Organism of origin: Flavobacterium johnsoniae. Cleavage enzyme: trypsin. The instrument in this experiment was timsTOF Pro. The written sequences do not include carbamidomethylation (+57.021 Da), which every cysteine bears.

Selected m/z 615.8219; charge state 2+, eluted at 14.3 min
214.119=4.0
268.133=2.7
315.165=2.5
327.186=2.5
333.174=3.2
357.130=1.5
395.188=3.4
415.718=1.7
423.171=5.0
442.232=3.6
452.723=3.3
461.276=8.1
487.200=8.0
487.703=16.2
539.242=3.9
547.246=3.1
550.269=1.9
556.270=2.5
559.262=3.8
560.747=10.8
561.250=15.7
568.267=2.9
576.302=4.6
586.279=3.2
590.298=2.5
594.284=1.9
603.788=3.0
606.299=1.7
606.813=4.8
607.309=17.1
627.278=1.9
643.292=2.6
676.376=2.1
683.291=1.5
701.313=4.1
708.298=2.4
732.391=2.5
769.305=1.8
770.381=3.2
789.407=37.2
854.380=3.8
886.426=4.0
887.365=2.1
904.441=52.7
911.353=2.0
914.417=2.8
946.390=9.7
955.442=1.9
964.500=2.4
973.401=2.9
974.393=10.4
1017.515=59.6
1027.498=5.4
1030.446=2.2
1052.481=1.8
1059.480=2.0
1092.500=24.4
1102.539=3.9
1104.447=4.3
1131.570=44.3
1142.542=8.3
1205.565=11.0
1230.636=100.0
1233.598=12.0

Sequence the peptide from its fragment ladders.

Precursor m/z = 615.8219, charge = 2+, neutral mass = 1229.629 Da.

Reading from the C-terminal end, the y series starts at water plus a proton (19.018):
y(n) 333.174: +314.156 = possibly K + W, or Q + W (order not shown)
y(n) 461.276: +128.102 = K
y(n) 576.302: +115.026 = D
y(n) 732.391: +156.089 = possibly R, or G + V (order not shown)
y(n) 789.407: +57.016 = G
y(n) 904.441: +115.034 = D
y(n) 1017.515: +113.074 = L/I
y(n) 1131.570: +114.055 = N
From: last y ion; to: whole peptide (MH+); difference: 99.07 = V

b fragments, read from the N-terminus, starting with one proton (1.007):
b2 214.119: +213.112 = possibly G + R, or N + V (order not shown)
b4 442.232: +228.113 = possibly D + L/I, or E + V, or M + P (order not shown)
b(n) 556.270: +114.038 = maybe N, or G + G
b(n) 770.381: +214.111 = possibly D + V (order not shown)

Joining the ladders at b 556.270 and y 732.391: 57.02 = G
Joining the ladders at b 556.270 and y 576.302: 99.07 = V

These singly charged ions give only part of the sequence: VNLDGGVDK[314.156]. L is written for L/I.

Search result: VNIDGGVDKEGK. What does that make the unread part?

Gap 314.156 -> EGK (314.159)
The peptide's calculated mass is 1229.625 Da.

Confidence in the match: very high
Interpreted peaks:
- b2, 214.12
- y3-H2O, 315.17
- y3, 333.17
- b4, 442.23
- y9++, 452.72
- y4, 461.28
- b6-NH3, 539.24
- b6, 556.27
- y5-NH3, 559.26
- y5, 576.30
- prec-H2O++, 606.81
- prec-NH3++, 607.31
- y7, 732.39
- b8, 770.38
- y8, 789.41
- y9-H2O, 886.43
- y9, 904.44
- y10, 1017.52
- b10, 1027.50
- y11, 1131.57
- prec, 1230.64